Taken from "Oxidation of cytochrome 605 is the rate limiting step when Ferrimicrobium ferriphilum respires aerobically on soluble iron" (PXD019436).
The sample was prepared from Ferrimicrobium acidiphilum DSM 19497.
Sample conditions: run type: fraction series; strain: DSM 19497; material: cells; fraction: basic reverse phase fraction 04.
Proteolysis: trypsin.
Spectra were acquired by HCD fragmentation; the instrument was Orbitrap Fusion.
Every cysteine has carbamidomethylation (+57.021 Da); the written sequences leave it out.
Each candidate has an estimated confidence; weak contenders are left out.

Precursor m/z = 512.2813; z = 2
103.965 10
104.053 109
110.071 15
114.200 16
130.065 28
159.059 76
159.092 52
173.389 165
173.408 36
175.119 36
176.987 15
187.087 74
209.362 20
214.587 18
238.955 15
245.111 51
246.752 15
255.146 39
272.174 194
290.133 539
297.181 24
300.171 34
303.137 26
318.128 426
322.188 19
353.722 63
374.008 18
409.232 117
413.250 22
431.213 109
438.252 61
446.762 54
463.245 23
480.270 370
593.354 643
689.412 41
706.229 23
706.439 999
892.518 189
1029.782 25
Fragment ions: y1 +R at 175.119 | y2 +P at 272.174 | y3 +H at 409.232 | y4 +A at 480.270 | y5 +L at 593.354 | y5²⁺ at 297.181 | y6 +L at 706.439 | y6²⁺ at 353.722 | y7 +W at 892.518 | y7²⁺ at 446.762 | b2 +MW at 318.128 | b3 +L at 431.213 | y2-NH3 at 255.146 | y4-NH3 at 463.245 | y6-NH3 at 689.412 | y7-NH3²⁺ at 438.252 | a2 at 290.133 | int. WL at 300.171 | int. LAH at 322.188 | immonium M at 104.053 | immonium H at 110.071 | immonium W at 159.092
Match: MWLLAHPR
Est. probability: 0.99
Modified residues: none
Theoretical neutral mass: 1022.5484 Da
Mass error: -0.3 ppm
Share of listed intensity explained: 86%
Bonds covered: 7 of 7
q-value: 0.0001
Observed mass: 1022.548 Da
Order not fixed by the main ion series: none